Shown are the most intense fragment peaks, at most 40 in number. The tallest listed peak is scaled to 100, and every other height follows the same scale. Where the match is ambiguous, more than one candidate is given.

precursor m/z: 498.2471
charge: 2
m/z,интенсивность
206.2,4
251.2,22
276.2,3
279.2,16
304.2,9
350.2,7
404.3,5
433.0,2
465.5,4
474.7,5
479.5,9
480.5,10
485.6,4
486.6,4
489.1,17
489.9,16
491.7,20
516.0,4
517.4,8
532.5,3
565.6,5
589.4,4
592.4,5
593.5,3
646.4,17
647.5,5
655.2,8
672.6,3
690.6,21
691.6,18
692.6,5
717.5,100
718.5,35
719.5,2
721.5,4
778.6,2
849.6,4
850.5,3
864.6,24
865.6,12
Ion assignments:
404.3 y3+ +EQK
517.4 y4+ +L
646.4 y5+ +E
717.5 y6+ +A
864.6 y7+ +F
433.0 y7++
279.2 b2+ +MF
350.2 b3+ +A
592.4 b5+ +EL
721.5 b6+ +E
849.6 b7+ +Q
251.2 a2+
489.1 p-H2O++
647.5 y5+ isotope
718.5 y6+ isotope
865.6 y7+ isotope
Assignment: MFAELEQK
Reliability: very high
Formula: C44H70N10O14S | Calculated monoisotopic mass: 994.4794 Da | Mass error: +0.3 ppm | From protein: Uncharacterized protein (SELMODRAFT_233415, D8S8T4) | Residues: 112-119 | Residues the ladder does not order: none

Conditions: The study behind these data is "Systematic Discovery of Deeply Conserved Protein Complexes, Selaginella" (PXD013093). Sample species: Selaginella moellendorffii. Recorded for this sample: run type: fraction series; material: green tissue; extract: native protein extract, size exclusion chromatography; fraction: SEC fraction 06. The peptides result from digestion with trypsin. The experiment used Orbitrap Fusion Lumos as its mass spectrometer. Fragment masses are of low resolution, good to about 0.5 m/z.